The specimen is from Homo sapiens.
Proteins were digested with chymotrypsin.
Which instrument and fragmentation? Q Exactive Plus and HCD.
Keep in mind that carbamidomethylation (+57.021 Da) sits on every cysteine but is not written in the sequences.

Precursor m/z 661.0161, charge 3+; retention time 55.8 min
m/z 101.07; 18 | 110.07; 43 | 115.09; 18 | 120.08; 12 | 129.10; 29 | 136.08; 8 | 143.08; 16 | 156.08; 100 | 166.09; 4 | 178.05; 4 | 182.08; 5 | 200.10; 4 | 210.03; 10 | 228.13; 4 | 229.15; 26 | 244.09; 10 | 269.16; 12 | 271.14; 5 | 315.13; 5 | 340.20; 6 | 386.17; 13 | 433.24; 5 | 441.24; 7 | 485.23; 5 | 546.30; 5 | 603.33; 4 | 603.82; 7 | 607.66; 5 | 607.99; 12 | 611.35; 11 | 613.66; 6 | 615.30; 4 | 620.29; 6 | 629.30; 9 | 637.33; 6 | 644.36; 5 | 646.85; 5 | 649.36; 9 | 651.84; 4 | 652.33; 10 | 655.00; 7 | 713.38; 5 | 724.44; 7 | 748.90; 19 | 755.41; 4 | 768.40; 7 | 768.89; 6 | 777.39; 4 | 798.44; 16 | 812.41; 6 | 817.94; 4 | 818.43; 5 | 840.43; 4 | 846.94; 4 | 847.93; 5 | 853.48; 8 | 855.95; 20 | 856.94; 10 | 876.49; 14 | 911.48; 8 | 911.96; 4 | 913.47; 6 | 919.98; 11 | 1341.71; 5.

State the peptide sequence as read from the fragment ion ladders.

The precursor, m/z 661.0161 with charge state 3+, has neutral mass 1980.026 Da.

y series, C-terminal residue first, counted from water plus a proton (19.018):
y1 156.08: +137.06 = H
y2 269.16: +113.08 = L/I
y3 340.20: +71.04 = A
y4 441.24: +101.04 = T
y6 611.35: +170.11 = a gap (could be A + V, or G + L/I, in either order)
y7 724.44: +113.09 = L/I
y8 853.48: +129.04 = E
The whole peptide (MH+) lies 1127.55 above the last y ion, matching residues not identified by this step

b series from the N-terminal end, starting value H+ (1.007):
b2 143.08: +142.07 = tentatively A + A
b3 271.14: +128.06 = Q
b4 386.17: +115.03 = D
b5 485.23: +99.06 = V
b ion 840.43: +355.20 = residues not identified by this step

b 840.43 plus y 853.48 differs from the neutral mass plus two protons by 288.13 = a gap (could be C(+57.02) + K, in either order)

So far the sequence reads [gap 142.07]QDV[gap 355.20][gap 288.13]EL[gap 170.11]TALH, with masses in place of the unread parts. Read L as L or I.

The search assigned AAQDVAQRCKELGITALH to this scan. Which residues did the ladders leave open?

AA accounts for the 142.07 gap (calc. 142.074).
AQR accounts for the 355.20 gap (calc. 355.197).
C(cam)K accounts for the 288.13 gap (calc. 288.126).
GI accounts for the 170.11 gap (calc. 170.106).
Peptide mass: 1980.021 Da (calculated).

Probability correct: 99%
Fragment assignments: 156.08: y1, 269.16: y2, 340.20: y3, 441.24: y4, 611.35: y6, 724.44: y7, 853.48: y8, 649.36: y11++, 713.38: y12++, 748.90: y13++, 798.44: y14++, 855.95: y15++, 919.98: y16++, 613.66: y16+++, 637.33: y17+++, 143.08: b2, 271.14: b3, 386.17: b4, 485.23: b5, 840.43: b8, 629.30: b11++, 856.94: b16++, 846.94: y15-H2O++, 911.48: y16-NH3++, 620.29: b11-H2O++, 812.41: b15-H2O++, 847.93: b16-H2O++, 115.09: a2, 200.10: AQ internal, 244.09: QD internal, 315.13: AQD internal, 101.07: Q immonium, 110.07: H immonium